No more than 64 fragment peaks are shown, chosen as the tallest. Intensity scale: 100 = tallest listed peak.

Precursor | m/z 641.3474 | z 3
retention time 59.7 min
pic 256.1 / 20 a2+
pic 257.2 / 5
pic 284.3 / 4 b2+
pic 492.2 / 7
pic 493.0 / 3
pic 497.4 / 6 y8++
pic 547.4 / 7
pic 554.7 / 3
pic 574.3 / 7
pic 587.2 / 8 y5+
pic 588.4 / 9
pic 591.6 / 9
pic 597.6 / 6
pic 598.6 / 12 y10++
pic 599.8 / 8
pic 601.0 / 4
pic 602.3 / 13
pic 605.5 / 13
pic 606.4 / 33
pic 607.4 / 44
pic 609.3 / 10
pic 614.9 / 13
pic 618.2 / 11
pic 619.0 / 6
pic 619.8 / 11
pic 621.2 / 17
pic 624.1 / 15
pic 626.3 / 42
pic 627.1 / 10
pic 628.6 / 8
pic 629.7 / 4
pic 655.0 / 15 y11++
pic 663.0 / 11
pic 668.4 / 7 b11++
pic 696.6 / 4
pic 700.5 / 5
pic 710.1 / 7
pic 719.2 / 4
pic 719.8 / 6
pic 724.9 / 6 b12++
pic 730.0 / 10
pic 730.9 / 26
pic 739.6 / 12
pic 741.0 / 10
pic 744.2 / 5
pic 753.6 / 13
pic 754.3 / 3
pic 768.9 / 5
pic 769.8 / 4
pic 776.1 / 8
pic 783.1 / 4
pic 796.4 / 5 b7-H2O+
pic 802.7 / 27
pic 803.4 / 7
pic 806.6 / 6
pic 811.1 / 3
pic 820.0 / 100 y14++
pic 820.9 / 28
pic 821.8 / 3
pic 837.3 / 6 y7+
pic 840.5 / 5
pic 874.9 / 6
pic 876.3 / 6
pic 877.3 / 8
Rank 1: [Carbamidomethyl]-LLC[Carbamidomethyl]GLLSDRLHISPDR
Assignment confidence: 0.75
Could also be: none of these, probability 0.25
Precursor neutral mass: 1921.020 Da

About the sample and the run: Proteins were cut into peptides with trypsin. Tandem mass spectra were obtained by CID. MS2 resolution: low (0.5 m/z tolerance).